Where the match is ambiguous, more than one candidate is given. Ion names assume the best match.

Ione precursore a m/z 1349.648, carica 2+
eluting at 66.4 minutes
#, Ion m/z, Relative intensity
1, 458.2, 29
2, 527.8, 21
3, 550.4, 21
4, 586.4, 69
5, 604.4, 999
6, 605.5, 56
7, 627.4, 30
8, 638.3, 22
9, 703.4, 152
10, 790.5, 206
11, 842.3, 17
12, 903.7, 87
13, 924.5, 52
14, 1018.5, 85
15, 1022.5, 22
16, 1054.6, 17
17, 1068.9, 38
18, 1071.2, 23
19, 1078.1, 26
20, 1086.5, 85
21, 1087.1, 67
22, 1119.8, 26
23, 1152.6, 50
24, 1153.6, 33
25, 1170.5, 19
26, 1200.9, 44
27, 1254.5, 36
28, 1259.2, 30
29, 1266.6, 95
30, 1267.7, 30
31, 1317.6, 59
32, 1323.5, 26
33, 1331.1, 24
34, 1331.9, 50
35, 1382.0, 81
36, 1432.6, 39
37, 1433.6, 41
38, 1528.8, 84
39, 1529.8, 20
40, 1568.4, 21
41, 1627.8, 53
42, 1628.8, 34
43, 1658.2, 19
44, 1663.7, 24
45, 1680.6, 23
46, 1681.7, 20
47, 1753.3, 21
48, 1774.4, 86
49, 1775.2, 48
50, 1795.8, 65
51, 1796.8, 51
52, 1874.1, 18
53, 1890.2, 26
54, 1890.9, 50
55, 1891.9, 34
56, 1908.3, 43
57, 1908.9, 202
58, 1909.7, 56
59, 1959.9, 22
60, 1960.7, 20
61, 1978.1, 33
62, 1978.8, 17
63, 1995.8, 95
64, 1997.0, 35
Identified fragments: 586.4: y6-18; 604.4: y6; 605.5: y6 13C; 627.4: a6; 638.3: b6-17; 703.4: y7; 790.5: y8; 903.7: y9; 924.5: b9; 1018.5: y10; 1022.5: y19^2; 1054.6: b10-17; 1086.5: y20^2; 1119.8: y11; 1152.6: b11-18; 1170.5: b11; 1266.6: y12; 1267.7: y12 13C; 1317.6: b12; 1382.0: y13; 1432.6: b13; 1433.6: b13 13C; 1528.8: y14; 1529.8: y14 13C; 1627.8: y15; 1628.8: y15 13C; 1663.7: b15-17; 1680.6: b15; 1681.7: b15 13C; 1795.8: b16; 1796.8: b16 13C; 1890.9: b17-18; 1908.9: b17; 1978.1: b18-18; 1995.8: b18
Rank 1: ANLLDQPGDFVFDFTDLSVPGSESK
Match confidence: secure
Molecular formula: C121H180N28O42
Intensity explained: 76%
Neutral mass: 2697.281 Da
Order not shown by the fragments: A1-D5, P7-D9, P20-K25

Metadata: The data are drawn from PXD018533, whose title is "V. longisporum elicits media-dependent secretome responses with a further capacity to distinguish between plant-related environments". Taxon: Verticillium longisporum. Experimental condition: strain: Vl43; material: culture supernatant (exoproteome); medium: simulated xylem medium; time: 4 days in test medium after 4 days pre-culture. The protease used was trypsin. Run on LTQ Orbitrap Velos, fragmented with CID. Fragment masses are of low resolution, good to about 0.5 m/z.